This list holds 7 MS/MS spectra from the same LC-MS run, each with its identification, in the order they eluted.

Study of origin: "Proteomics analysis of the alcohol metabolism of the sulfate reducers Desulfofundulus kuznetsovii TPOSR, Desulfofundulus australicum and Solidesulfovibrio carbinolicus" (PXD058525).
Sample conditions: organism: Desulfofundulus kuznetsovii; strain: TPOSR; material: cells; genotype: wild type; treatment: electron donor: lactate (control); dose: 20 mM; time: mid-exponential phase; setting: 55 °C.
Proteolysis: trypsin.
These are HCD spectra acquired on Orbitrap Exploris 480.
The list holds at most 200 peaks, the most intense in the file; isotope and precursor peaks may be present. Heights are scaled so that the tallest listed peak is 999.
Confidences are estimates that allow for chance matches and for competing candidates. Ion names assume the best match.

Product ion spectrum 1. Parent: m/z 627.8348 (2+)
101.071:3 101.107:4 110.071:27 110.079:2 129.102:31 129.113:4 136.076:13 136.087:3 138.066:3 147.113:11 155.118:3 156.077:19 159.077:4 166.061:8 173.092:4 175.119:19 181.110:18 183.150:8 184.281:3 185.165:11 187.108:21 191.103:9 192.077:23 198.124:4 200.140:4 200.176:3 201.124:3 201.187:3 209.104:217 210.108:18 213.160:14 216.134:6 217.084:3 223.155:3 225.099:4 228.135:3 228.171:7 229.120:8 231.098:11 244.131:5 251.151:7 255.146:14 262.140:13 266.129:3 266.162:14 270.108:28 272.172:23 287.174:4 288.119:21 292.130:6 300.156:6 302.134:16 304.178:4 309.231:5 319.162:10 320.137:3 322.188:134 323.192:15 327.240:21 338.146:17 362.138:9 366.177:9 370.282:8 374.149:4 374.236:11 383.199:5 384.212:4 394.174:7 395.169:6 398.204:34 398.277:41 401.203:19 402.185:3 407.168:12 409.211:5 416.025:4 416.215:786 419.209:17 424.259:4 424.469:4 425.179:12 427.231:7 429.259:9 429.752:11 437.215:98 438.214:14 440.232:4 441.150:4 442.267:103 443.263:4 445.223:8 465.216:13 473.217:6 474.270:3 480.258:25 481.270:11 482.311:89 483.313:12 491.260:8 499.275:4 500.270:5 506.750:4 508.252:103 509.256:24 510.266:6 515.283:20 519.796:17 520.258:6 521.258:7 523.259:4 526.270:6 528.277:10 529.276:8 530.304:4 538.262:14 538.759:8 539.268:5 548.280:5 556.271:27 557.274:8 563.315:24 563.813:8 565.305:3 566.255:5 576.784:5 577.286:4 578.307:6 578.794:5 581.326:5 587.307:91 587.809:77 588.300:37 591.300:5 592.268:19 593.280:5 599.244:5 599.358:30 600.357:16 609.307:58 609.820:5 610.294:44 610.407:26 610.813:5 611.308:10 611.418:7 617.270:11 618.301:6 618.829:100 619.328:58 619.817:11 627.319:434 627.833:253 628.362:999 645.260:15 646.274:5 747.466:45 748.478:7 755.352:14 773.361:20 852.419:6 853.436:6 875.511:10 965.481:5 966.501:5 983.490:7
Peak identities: 175.119 y(1) | 272.172 y(2) | 482.311 y(4) | 610.407 y(5) | 747.466 y(6) | 374.236 y(6)++ | 519.796 y(8)++ | 563.315 y(9)++ | 217.084 b(2) | 645.260 b(5) | 773.361 b(6) | 983.490 b(8) | 255.146 y(2)-NH3 | 429.752 y(7)-NH3++ | 362.138 b(3)-H2O | 755.352 b(6)-H2O | 965.481 b(8)-H2O | 617.270 a(5) | 618.829 parent-H2O++ | 627.833 parent++ | 101.071 immonium Q | 101.107 immonium K | 110.071 immonium H | 129.113 immonium R | 136.076 immonium Y | 483.313 y(4) isotope | 563.813 y(9)++ isotope | 619.328 parent-H2O++ isotope
Call: ESYQHKPIPR
Match confidence: 0.99
Mods: none; Share of listed intensity explained: 16%; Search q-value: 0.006

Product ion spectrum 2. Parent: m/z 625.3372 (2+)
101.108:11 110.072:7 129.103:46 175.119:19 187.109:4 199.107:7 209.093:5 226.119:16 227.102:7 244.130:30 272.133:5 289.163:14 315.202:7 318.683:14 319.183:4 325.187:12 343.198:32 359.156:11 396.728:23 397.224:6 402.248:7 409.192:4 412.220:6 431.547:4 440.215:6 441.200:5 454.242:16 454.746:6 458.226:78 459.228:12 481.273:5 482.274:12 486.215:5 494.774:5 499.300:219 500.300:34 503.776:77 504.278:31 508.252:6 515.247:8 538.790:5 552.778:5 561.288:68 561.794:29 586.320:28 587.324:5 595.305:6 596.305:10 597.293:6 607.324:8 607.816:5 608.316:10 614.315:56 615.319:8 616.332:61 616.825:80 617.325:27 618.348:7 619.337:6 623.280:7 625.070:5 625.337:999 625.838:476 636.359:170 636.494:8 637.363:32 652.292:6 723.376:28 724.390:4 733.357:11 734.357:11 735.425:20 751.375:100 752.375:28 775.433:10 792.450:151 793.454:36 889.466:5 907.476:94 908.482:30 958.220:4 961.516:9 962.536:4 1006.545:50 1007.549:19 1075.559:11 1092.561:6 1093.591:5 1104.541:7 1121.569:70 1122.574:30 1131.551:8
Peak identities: 175.119 y(1) | 289.163 y(2) | 402.248 y(3) | 499.300 y(4) | 636.359 y(5) | 318.683 y(5)++ | 735.425 y(6) | 792.450 y(7) | 396.728 y(7)++ | 907.476 y(8) | 454.242 y(8)++ | 1006.545 y(9) | 503.776 y(9)++ | 1121.569 y(10) | 561.288 y(10)++ | 244.130 b(2) | 343.198 b(3) | 458.226 b(4) | 515.247 b(5) | 614.315 b(6) | 751.375 b(7) | 961.516 b(9) | 1075.559 b(10) | 272.133 y(2)-NH3 | 482.274 y(4)-NH3 | 619.337 y(5)-NH3 | 889.466 y(8)-H2O | 494.774 y(9)-H2O++ | 1104.541 y(10)-NH3 | 552.778 y(10)-NH3++ | 226.119 b(2)-H2O | 227.102 b(2)-NH3 | 325.187 b(3)-H2O | 440.215 b(4)-H2O | 441.200 b(4)-NH3 | 596.305 b(6)-H2O | 597.293 b(6)-NH3 | 101.108 a(1) | 315.202 a(3) | 586.320 a(6) | 723.376 a(7) | 616.332 parent-H2O++ | 616.825 parent-NH3++ | 625.337 parent++ | 110.072 immonium H | 319.183 y(5)++ isotope | 454.746 y(8)++ isotope | 459.228 b(4) isotope | 500.300 y(4) isotope | 504.278 y(9)++ isotope | 561.794 y(10)++ isotope | 587.324 a(6) isotope | 615.319 b(6) isotope | 617.325 parent-NH3++ isotope | 625.838 parent++ isotope | 637.363 y(5) isotope | 752.375 b(7) isotope | 793.454 y(7) isotope | 908.482 y(8) isotope | 1007.549 y(9) isotope | 1122.574 y(10) isotope
Call: KDVDGVHPINR
Match confidence: 0.99
Mods: none; Share of listed intensity explained: 94%; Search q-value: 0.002

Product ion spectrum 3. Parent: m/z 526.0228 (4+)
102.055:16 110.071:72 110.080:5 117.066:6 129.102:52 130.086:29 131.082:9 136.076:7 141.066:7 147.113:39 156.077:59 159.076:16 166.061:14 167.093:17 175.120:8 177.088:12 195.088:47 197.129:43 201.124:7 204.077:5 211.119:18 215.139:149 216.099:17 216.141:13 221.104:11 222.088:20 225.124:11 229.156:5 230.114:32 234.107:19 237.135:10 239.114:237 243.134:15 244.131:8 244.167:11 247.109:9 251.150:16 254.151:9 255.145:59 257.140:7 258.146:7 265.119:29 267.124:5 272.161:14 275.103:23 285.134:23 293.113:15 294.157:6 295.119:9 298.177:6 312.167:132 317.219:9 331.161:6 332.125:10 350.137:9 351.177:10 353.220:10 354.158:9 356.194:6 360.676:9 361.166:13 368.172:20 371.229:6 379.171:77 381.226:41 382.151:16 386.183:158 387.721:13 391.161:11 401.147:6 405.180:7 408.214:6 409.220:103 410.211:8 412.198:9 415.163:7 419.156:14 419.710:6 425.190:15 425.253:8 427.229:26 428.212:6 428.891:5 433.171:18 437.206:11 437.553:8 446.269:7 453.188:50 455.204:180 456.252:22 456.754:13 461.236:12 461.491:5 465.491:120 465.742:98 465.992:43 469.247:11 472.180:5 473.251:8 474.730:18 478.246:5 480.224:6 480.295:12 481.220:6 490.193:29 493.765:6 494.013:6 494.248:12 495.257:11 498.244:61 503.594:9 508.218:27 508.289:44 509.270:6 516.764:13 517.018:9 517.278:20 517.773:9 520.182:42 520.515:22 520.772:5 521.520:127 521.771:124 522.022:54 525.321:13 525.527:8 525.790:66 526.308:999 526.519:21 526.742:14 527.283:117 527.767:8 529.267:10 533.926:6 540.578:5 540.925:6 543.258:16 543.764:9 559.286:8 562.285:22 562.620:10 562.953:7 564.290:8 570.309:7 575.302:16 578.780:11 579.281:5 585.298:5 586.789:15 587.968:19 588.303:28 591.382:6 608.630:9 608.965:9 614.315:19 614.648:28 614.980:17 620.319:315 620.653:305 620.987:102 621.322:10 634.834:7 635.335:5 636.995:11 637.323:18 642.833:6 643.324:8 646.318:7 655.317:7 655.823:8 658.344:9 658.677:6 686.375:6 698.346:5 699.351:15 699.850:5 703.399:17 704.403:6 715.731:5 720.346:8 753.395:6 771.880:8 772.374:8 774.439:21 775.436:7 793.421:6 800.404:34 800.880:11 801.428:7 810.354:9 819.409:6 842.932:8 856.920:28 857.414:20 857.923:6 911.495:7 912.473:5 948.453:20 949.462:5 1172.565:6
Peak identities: 147.113 y(1) | 317.219 y(3) | 575.302 y(5) | 703.399 y(6) | 774.439 y(7) | 387.721 y(7)++ | 911.495 y(8) | 456.252 y(8)++ | 520.772 y(9)++ | 570.309 y(10)++ | 634.834 y(11)++ | 699.351 y(12)++ | 564.290 y(14)+++ | 587.968 y(15)+++ | 620.319 y(16)+++ | 465.491 y(16)++++ | 493.765 y(17)++++ | 243.134 b(2) | 129.102 y(1)-H2O | 130.086 y(1)-NH3 | 225.124 b(2)-H2O | 686.375 b(6)-H2O | 408.214 b(7)-H2O++ | 1172.565 b(10)-H2O | 586.789 b(10)-H2O++ | 655.317 b(11)-H2O++ | 819.409 b(14)-H2O++ | 102.055 a(1) | 215.139 a(2) | 521.520 parent-H2O++++ | 521.771 parent-NH3++++ | 494.248 int ARHE | 720.346 int PARHEE | 110.071 immonium H | 216.141 a(2) isotope | 456.754 y(8)++ isotope | 465.742 y(16)++++ isotope | 465.992 y(16)++++ 2nd isotope | 494.013 y(17)++++ isotope | 522.022 parent-NH3++++ isotope | 588.303 y(15)+++ isotope | 620.653 y(16)+++ isotope | 620.987 y(16)+++ 2nd isotope | 621.322 y(16)+++ 3rd isotope | 635.335 y(11)++ isotope | 655.823 b(11)-H2O++ isotope | 699.850 y(12)++ isotope | 704.403 y(6) isotope | 775.436 y(7) isotope
Call: ELPARHEEVEHAKEEGIK
Match confidence: 0.99
Mods: none; Share of listed intensity explained: 33%; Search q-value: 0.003

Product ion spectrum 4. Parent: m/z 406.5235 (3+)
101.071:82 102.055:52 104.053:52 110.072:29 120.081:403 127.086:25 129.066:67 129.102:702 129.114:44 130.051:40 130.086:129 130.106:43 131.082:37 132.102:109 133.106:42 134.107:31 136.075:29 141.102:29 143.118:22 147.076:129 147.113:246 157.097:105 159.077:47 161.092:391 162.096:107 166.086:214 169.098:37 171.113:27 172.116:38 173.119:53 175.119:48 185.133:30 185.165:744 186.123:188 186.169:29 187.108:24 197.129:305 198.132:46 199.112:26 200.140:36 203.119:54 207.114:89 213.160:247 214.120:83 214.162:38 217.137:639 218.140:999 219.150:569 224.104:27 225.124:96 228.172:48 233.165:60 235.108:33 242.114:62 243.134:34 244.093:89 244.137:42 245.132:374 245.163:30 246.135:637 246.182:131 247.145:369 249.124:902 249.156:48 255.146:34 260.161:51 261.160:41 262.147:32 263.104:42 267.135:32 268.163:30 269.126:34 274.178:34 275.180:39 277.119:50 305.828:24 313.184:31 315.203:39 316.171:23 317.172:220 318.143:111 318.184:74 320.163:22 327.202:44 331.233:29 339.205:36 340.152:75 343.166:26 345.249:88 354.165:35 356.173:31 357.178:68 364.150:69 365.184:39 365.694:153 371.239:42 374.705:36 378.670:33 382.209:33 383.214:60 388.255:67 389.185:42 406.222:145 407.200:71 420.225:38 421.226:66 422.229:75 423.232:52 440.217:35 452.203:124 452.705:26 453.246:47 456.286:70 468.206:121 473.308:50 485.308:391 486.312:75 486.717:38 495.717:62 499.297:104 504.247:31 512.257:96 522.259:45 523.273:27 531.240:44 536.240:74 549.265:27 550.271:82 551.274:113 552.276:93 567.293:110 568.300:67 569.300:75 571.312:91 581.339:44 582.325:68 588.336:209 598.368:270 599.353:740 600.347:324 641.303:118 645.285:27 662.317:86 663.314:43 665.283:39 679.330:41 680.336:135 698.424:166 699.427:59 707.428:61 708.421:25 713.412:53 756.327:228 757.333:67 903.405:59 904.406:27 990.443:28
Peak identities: 175.119 y(1) | 383.214 y(3) | 512.257 y(4) | 641.303 y(5) | 756.327 y(6) | 378.670 y(6)++ | 903.405 y(7) | 452.203 y(7)++ | 495.717 y(8)++ | 531.240 y(9)++ | 157.097 b(2) | 486.717 y(8)-H2O++ | 129.102 a(2) | 200.140 a(3) | 102.055 immonium E | 110.072 immonium H | 120.081 immonium F | 129.114 immonium R | 452.705 y(7)++ isotope | 757.333 y(6) isotope | 904.406 y(7) isotope
Call: GVASFDEEAHR
Match confidence: 0.90
Mods: none; Share of listed intensity explained: 13%; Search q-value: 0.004

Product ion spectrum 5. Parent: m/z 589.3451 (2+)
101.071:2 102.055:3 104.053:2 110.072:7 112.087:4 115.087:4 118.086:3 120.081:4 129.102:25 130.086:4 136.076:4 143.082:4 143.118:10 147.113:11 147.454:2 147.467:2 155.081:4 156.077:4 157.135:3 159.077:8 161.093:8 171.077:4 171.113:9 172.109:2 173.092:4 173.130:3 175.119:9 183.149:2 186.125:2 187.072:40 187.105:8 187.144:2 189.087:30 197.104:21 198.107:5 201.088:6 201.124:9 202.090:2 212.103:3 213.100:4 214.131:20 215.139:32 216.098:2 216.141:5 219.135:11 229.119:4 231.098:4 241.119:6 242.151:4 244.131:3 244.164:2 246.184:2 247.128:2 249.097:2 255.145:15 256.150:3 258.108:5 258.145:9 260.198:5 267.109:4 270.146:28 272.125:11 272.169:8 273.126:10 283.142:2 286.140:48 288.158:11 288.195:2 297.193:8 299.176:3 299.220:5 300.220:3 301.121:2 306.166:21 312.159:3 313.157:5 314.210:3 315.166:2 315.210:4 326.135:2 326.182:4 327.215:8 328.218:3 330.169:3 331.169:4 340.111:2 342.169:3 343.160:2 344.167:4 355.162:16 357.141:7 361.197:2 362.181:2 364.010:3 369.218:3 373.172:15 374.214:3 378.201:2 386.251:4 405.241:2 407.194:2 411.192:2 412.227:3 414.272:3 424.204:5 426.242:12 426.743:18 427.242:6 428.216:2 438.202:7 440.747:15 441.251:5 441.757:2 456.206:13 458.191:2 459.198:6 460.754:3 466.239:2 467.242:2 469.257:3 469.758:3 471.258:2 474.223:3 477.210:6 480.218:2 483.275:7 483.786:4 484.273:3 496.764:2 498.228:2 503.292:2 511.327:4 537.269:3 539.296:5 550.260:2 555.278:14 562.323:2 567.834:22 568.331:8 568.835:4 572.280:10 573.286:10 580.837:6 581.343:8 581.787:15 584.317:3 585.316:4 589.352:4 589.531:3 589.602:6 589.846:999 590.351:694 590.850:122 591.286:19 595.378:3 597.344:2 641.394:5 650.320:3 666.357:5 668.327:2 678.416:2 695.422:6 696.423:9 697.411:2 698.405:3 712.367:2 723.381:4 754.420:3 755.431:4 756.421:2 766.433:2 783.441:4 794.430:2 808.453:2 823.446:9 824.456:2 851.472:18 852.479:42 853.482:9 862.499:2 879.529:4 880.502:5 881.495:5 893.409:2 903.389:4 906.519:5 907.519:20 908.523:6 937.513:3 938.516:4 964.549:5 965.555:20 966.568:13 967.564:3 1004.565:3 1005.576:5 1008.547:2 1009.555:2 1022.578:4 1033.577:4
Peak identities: 175.119 y(1) | 272.169 y(2) | 584.317 y(5) | 754.420 y(7) | 851.472 y(8) | 426.242 y(8)++ | 214.131 b(2) | 327.215 b(3) | 695.422 b(7) | 906.519 b(9) | 255.145 y(2)-NH3 | 466.239 y(4)-NH3 | 197.104 b(2)-NH3 | 299.220 a(3) | 580.837 parent-NH3++ | 112.087 immonium R-NH3 | 198.107 b(2)-NH3 isotope | 256.150 y(2)-NH3 isotope | 328.218 b(3) isotope | 581.343 parent-NH3++ isotope
Call: GRIPGITPNPR
Match confidence: 0.90
Mods: none; Share of listed intensity explained: 5%; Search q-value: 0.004

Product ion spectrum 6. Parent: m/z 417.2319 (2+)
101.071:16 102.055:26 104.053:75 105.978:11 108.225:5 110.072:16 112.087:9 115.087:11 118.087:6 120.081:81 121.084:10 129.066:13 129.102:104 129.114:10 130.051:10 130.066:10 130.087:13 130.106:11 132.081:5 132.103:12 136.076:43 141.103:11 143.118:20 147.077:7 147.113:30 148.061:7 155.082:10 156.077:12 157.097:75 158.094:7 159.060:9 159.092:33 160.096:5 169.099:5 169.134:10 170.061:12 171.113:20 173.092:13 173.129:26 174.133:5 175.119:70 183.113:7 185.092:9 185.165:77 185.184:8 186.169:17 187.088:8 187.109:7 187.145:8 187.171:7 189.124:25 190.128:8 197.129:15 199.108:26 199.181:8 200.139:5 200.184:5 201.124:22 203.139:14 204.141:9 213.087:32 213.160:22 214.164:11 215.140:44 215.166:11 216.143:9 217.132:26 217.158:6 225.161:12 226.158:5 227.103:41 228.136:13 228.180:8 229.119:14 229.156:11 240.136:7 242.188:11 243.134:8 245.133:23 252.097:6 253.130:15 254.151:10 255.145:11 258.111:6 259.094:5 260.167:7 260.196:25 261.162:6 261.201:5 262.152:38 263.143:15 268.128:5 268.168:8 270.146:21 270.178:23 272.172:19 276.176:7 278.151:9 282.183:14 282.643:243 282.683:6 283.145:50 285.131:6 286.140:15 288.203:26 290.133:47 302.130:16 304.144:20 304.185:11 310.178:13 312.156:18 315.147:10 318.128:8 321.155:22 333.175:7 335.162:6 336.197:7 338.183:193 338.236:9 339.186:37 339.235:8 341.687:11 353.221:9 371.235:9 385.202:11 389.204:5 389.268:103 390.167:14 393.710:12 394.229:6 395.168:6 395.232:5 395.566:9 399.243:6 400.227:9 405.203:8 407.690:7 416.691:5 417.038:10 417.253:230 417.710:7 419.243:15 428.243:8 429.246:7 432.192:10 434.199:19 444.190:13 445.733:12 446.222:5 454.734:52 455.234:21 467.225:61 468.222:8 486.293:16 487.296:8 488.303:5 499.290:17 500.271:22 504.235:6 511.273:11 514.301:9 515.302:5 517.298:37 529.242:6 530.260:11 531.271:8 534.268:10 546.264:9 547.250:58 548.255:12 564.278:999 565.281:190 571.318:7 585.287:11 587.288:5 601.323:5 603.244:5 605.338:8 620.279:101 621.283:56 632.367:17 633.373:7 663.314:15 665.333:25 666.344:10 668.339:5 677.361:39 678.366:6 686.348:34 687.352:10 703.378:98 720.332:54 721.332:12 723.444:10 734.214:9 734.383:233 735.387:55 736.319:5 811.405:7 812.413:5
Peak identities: 175.119 y(1) | 338.183 y(2) | 467.225 y(3) | 564.278 y(4) | 282.643 y(4)++ | 677.361 y(5) | 734.383 y(6) | 157.097 b(2) | 270.178 b(3) | 158.094 y(1)-NH3 | 321.155 y(2)-NH3 | 546.264 y(4)-H2O | 547.250 y(4)-NH3 | 129.102 a(2) | 242.188 a(3) | 143.118 int GI-CO | 171.113 int GI | 199.108 int PE-CO | 227.103 int PE | 268.168 int GIP | 390.167 int PEY | 102.055 immonium E | 112.087 immonium R-NH3 | 129.114 immonium R | 136.076 immonium Y | 283.145 y(4)++ isotope | 339.186 y(2) isotope | 548.255 y(4)-NH3 isotope | 565.281 y(4) isotope | 678.366 y(5) isotope | 735.387 y(6) isotope
Call: VGIPEYR
Match confidence: 0.99
Mods: none; Share of listed intensity explained: 49%; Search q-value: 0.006

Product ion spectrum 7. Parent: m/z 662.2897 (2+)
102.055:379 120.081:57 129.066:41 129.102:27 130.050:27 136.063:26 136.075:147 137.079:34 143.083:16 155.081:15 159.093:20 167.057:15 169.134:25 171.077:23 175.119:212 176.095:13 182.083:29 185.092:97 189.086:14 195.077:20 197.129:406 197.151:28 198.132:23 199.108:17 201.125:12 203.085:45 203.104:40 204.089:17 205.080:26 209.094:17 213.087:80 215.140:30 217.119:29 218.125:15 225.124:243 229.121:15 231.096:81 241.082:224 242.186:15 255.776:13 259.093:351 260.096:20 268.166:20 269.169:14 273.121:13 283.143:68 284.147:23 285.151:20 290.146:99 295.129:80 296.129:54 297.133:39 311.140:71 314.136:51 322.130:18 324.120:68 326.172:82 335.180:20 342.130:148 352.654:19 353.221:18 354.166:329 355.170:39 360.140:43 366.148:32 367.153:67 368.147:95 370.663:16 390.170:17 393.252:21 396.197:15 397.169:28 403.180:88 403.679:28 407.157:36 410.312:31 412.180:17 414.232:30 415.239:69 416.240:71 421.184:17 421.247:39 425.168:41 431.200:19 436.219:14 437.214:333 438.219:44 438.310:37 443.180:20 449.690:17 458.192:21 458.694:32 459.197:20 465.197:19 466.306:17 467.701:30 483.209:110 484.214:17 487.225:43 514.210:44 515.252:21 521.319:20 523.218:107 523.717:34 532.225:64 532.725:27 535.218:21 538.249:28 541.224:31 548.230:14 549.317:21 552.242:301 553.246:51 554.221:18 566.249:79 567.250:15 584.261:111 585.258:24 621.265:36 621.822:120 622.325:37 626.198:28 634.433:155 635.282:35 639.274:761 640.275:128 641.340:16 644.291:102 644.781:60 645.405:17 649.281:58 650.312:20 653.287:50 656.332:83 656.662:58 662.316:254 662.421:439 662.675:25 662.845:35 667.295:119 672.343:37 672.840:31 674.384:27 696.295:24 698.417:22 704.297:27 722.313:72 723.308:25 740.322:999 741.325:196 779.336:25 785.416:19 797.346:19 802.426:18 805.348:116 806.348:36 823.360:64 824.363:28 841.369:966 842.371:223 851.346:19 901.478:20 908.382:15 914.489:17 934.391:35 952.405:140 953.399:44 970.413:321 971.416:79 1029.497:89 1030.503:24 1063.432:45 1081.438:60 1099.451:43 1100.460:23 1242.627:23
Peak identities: 175.119 y(1) | 290.146 y(2) | 437.214 y(3) | 552.242 y(4) | 639.274 y(5) | 740.322 y(6) | 370.663 y(6)++ | 841.369 y(7) | 421.184 y(7)++ | 970.413 y(8) | 1099.451 y(9) | 225.124 b(2) | 354.166 b(3) | 483.209 b(4) | 584.261 b(5) | 273.121 y(2)-NH3 | 535.218 y(4)-NH3 | 621.265 y(5)-H2O | 722.313 y(6)-H2O | 823.360 y(7)-H2O | 412.180 y(7)-H2O++ | 952.405 y(8)-H2O | 1081.438 y(9)-H2O | 541.224 y(9)-H2O++ | 465.197 b(4)-H2O | 566.249 b(5)-H2O | 667.295 b(6)-H2O | 197.129 a(2) | 326.172 a(3) | 653.287 parent-H2O++ | 171.077 int TS-H2O | 185.092 int TT-H2O | 189.086 int TS | 203.104 int TT | 213.087 int ET-H2O | 231.096 int ET | 241.082 int EE-H2O | 259.093 int EE | 342.130 int EET-H2O | 360.140 int EET | 102.055 immonium E | 120.081 immonium F | 198.132 a(2) isotope | 260.096 int EE isotope | 355.170 b(3) isotope | 438.219 y(3) isotope | 484.214 b(4) isotope | 553.246 y(4) isotope | 567.250 b(5)-H2O isotope | 640.275 y(5) isotope | 741.325 y(6) isotope | 824.363 y(7)-H2O isotope | 842.371 y(7) isotope | 971.416 y(8) isotope | 1100.460 y(9) isotope
Call: (-17.03)-QIEETTSDFDR
Match confidence: 0.99
Mods: cyclisation to pyroglutamate on the N-terminus; Share of listed intensity explained: 63%; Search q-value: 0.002